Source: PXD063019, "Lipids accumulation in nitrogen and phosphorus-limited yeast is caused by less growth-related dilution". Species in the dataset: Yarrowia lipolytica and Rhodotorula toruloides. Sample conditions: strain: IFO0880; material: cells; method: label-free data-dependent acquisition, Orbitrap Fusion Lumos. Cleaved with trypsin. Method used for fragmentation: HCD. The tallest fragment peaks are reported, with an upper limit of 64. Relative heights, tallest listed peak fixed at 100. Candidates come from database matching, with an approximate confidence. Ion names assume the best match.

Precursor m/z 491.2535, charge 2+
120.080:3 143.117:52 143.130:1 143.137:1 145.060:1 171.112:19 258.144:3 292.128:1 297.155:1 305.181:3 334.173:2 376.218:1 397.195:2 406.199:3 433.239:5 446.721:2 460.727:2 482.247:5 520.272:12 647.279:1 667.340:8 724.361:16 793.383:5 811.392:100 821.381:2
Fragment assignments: 305.18 is y3, 376.22 is y4, 433.24 is y5, 520.27 is y6, 667.34 is y7, 334.17 is y7++, 724.36 is y8, 811.39 is y9, 406.20 is y9++, 171.11 is b2, 258.14 is b3, 793.38 is y9-H2O, 397.20 is y9-H2O++, 297.16 is b4-H2O, 143.12 is a2, 482.25 is precursor-H2O++, 145.06 is int(SG), 292.13 is int(SGF), 120.08 is F immonium
Best hit: AVSGFSGAGTK - very strong
Modified residues: none
Chemical formula: C42H68N12O15
Theoretical neutral mass: 980.4927 Da
Intensity explained: 96%
Termini: one end was not made by the enzyme